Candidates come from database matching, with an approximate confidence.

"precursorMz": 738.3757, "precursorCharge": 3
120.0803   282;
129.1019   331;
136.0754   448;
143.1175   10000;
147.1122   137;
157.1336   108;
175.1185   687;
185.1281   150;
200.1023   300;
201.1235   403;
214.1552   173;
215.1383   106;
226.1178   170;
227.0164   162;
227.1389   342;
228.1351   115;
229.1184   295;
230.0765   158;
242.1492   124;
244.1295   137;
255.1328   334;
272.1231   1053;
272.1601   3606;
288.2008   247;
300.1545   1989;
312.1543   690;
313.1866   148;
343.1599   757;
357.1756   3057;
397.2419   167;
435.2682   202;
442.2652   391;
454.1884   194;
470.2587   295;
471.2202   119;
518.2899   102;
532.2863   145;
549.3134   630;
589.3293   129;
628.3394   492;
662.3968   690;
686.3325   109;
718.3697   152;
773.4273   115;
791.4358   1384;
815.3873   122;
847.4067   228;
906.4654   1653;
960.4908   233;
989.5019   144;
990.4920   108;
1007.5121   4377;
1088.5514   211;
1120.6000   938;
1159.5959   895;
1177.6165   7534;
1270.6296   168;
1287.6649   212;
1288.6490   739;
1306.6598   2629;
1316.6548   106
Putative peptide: (carb)-DLAQINDLQAQLEEANKEK (35%)
Precursor neutral mass: 2212.105 Da
Fragment matches: 147.1122 y1, 518.2899 y4, 589.3293 y5, 718.3697 y6, 847.4067 y7, 960.4908 y8, 1088.5514 y9, 1159.5959 y10, 1287.6649 y11, 272.1231 b2, 343.1599 b3, 471.2202 b4, 129.1019 y1-H2O, 1270.6296 y11-NH3, 454.1884 b4-NH3, 244.1295 a2

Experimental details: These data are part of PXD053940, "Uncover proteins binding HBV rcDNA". Sampled organism(s): Homo sapiens. Conditions of this sample: strain: HepG2-NTCP-K7; material: cell extract; time: 5 min; extract: streptavidin bead pull-down, urea elution. Digested with trypsin. Peptides were fragmented with HCD and the spectra were recorded on Orbitrap Exploris 480.